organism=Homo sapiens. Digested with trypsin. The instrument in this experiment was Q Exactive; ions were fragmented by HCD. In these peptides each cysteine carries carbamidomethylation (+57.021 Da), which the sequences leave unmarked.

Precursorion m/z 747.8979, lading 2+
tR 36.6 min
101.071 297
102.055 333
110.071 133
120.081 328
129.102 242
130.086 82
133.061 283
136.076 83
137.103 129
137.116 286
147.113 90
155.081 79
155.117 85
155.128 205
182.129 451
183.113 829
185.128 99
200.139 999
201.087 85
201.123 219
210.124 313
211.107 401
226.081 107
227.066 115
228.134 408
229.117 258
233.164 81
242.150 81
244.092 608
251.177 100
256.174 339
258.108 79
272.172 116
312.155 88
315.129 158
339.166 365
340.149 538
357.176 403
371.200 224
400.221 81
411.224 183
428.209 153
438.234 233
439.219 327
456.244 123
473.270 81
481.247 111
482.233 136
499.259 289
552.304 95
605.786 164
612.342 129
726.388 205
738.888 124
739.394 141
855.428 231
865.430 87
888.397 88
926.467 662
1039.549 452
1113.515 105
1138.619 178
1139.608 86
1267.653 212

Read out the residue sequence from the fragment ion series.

For the precursor at m/z 747.8979 in charge state 2+, the neutral mass is 1493.781 Da.

Beginning at water plus a proton (19.018), read the y ions from the C-terminus:
y1 155.128: +136.110 = K(+8.01)
y2 256.174: +101.046 = T
y3 371.200: +115.026 = D
y4 499.259: +128.059 = Q
y5 612.342: +113.083 = L/I
y6 726.388: +114.046 = N
y7 855.428: +129.040 = E
y8 926.467: +71.039 = A
y9 1039.549: +113.082 = L/I
y10 1138.619: +99.070 = V
y11 1267.653: +129.034 = E
From the final y ion to the whole peptide (MH+): 227.14 = a gap (could be A + R, or L/I + N, or Q + V, in either order)

The b ions, taken from the N-terminus, build up from a proton (1.007):
b2 228.134: +227.127 = a gap (could be A + R, or L/I + N, or Q + V, in either order)
b3 357.176: +129.042 = E
b4 456.244: +99.068 = V

From these steps alone: (227.127 Da)EVLAENLQDTK[Label:13C(6)15N(2)]. Read L as L or I.

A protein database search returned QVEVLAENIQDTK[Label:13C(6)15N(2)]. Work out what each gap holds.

227.127: QV, 227.127 by calculation
Its calculated mass is 1493.782 Da, and the precursor gives 1493.781.

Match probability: 0.99
Labelled peaks:
101.071  a1
102.055  E immonium
137.116  y1-H2O
155.128  y1
185.128  int. LA
200.139  a2
201.087  int. AE
201.123  int. VE-CO
210.124  b2-H2O
211.107  b2-NH3
226.081  int. EN-H2O
228.134  b2
229.117  int. VE
242.150  int. IQ
244.092  int. EN
256.174  y2
315.129  int. AEN
339.166  b3-H2O
340.149  b3-NH3
357.176  b3
371.200  y3
438.234  b4-H2O
439.219  b4-NH3
456.244  b4
481.247  y4-H2O
482.233  y4-NH3
499.259  y4
552.304  b5-NH3
612.342  y5
726.388  y6
738.888  precursor-H2O^2
739.394  precursor-H2O^2+i
855.428  y7
926.467  y8
1039.549  y9
1138.619  y10
1267.653  y11